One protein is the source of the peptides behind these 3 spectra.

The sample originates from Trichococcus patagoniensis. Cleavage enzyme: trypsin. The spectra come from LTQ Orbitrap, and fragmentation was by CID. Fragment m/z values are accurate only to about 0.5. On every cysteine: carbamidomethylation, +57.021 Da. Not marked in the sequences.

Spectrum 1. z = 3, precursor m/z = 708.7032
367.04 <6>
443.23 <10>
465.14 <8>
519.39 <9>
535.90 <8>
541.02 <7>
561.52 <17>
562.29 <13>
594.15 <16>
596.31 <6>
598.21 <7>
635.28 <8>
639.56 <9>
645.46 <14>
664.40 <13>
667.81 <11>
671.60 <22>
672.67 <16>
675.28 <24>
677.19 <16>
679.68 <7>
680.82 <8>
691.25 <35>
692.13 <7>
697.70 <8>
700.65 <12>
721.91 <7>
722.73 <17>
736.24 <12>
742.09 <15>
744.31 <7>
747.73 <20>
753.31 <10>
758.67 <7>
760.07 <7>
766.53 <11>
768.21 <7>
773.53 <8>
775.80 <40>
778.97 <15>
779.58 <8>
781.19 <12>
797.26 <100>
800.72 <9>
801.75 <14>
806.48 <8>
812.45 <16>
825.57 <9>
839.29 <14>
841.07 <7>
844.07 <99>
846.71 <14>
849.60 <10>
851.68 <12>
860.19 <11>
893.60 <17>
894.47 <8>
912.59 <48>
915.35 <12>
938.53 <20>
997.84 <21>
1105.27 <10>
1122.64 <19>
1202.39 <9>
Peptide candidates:
#1 EFQYLSYAPIMYVSAITK: almost certain, 98%
Identified fragments: y5+ at 519.39; y13++ at 722.73; b6+ at 768.21; y14++ at 778.97; y8+ at 912.59; y10+ at 1122.64

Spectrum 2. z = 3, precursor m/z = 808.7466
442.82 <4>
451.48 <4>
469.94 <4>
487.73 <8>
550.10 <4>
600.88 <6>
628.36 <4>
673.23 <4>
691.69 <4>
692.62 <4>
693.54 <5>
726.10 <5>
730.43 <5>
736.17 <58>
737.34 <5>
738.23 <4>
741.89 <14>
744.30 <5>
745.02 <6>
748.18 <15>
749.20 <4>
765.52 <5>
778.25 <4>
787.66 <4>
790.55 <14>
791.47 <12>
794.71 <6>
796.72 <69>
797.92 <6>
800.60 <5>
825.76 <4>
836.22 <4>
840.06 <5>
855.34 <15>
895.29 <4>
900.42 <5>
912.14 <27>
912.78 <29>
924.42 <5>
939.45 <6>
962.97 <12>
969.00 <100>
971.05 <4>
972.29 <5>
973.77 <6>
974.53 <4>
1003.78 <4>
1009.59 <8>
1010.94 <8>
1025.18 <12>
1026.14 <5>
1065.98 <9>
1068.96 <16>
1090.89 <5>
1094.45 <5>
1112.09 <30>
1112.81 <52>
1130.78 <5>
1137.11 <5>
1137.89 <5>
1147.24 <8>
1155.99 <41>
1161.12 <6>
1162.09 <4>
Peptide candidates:
#1 ISSSLLNDVLMDAVAHNPTPSDK: almost certain, 99%
Identified fragments: y14++ at 748.18; y16++ at 855.34; y8+ at 895.29; y17++ at 912.78; y18++ at 969.00; y20++ at 1068.96; y21++ at 1112.81; y22++ at 1155.99

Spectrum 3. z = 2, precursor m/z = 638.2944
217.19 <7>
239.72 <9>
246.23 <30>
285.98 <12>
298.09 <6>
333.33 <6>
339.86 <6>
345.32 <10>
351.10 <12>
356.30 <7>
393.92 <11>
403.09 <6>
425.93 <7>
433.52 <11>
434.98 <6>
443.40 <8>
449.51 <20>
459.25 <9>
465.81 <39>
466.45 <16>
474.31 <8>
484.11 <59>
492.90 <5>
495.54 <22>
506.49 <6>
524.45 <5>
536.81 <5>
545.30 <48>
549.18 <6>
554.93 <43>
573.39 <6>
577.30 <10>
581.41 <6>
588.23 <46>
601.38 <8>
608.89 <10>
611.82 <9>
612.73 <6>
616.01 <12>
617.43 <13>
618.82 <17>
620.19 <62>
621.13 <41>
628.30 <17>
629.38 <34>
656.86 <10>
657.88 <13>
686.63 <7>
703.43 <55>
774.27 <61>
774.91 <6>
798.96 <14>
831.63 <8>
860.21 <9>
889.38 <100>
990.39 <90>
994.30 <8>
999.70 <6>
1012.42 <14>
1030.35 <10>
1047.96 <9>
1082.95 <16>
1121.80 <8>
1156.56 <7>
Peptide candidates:
#1 EGVTDADENVAR: almost certain, 99%
Identified fragments: y2+ at 246.23; b3+ at 285.98; y3+ at 345.32; y4+ at 459.25; a5+ at 474.31; b5-H2O+ at 484.11; y10++ at 545.30; b6+ at 573.39; y5+ at 588.23; precursor-H2O++ at 629.38; y6+ at 703.43; y7+ at 774.27; y8+ at 889.38; y9+ at 990.39; b10-H2O+ at 1012.42; b10+ at 1030.35

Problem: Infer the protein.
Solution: GTPase Der (der, A0A2T5ILJ8).

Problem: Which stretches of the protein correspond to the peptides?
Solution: EGVTDADENVAR (94-105), EFQYLSYAPIMYVSAITK (317-334), ISSSLLNDVLMDAVAHNPTPSDK (355-377).

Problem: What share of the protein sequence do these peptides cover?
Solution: They cover 12% of the protein, 53 of its 437 residues.